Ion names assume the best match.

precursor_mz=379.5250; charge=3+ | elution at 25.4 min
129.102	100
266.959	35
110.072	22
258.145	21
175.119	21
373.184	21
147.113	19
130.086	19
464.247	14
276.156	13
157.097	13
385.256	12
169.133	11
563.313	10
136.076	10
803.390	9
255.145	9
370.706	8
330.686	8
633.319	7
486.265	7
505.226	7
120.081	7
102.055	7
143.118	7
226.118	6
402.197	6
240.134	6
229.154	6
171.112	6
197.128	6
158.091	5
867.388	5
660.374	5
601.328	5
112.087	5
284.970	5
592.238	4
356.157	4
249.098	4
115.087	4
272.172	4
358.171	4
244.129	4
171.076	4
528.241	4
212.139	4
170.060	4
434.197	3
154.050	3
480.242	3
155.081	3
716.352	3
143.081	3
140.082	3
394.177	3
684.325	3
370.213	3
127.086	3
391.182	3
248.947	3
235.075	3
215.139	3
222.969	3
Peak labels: 102.055 = immonium E, 129.102 = y1-18, 130.086 = y1-17, 143.118 = a2, 147.113 = y1, 171.112 = b2, 258.145 = y2-18, 276.156 = y2, 391.182 = y3, 402.197 = y7-64(2+), 434.197 = y7(2+), 505.226 = y4, 633.319 = y5, 803.390 = y7-64, 867.388 = y7
Candidates:
* LGVSM[+15.9949]KNDEK (99%)
Elemental formula: C46H81N13O18S
Mass error: -1.0 ppm
Intensity explained: 40%
Bond coverage: 7 of 9
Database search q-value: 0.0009
Source protein: Elongation factor 2 (LOS1, Q9ASR1)
Organism: Arabidopsis thaliana
Order not shown by the fragments: L1-G2, S4-M5

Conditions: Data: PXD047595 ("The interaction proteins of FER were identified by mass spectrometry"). The biological source of the sample is Arabidopsis thaliana. Protein cleavage by trypsin. Instrument: Q Exactive Plus, HCD.